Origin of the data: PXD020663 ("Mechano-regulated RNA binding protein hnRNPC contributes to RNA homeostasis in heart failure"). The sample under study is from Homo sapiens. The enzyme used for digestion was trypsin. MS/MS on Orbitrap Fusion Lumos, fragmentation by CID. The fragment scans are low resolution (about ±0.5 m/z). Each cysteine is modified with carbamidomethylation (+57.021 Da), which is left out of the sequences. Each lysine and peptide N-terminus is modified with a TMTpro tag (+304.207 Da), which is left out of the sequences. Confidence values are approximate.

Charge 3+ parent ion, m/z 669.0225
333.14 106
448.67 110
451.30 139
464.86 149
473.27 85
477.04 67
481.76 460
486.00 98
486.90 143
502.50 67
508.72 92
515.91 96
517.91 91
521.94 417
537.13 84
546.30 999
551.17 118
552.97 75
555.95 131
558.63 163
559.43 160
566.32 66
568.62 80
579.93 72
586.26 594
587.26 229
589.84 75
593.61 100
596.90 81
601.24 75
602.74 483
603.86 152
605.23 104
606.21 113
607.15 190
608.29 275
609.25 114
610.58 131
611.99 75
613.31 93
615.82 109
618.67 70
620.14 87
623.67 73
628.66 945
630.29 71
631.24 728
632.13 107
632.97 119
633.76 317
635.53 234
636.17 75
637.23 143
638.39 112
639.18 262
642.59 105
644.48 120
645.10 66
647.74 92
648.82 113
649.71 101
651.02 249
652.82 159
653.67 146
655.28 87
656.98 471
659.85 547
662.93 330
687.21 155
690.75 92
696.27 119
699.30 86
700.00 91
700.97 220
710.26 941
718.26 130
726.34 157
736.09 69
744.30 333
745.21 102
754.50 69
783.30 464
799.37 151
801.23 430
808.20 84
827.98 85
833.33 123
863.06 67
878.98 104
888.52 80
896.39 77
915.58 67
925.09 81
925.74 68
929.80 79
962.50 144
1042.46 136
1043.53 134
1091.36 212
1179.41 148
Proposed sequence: TAQLDEELGGTPVQSR - 0.99
Mods: only the fixed ones
Molecular formula: C78[13C]7H142N22[15N]2O31
Intensity explained: 35%
Bonds covered: 10 of 15
Protein: Gelsolin (GSN, P06396)
Protein positions: 510-525
Observed mass: 2004.046 Da
Order not shown by the fragments: T1-A2, P12-R16
Interpreted peaks: y5+ at 586.26, y6+ +T at 687.21, y7+ +G at 744.30, y8+ +G at 801.23, y10++ +EL at 521.94, y12++ +DE at 644.48, y13++ +L at 700.97, b2+ +TA at 477.04, b3+ +Q at 605.23, b4+ +L at 718.26, b5+ +D at 833.33, b6+ +E at 962.50, b7+ +E at 1091.36, b8++ +L at 602.74, b9++ +G at 631.24, b10++ +G at 659.85, b11++ +T at 710.26, y9-H2O+ at 896.39, precursor-H2O+++ at 662.93, y5+ iso1 at 587.26, y7+ iso1 at 745.21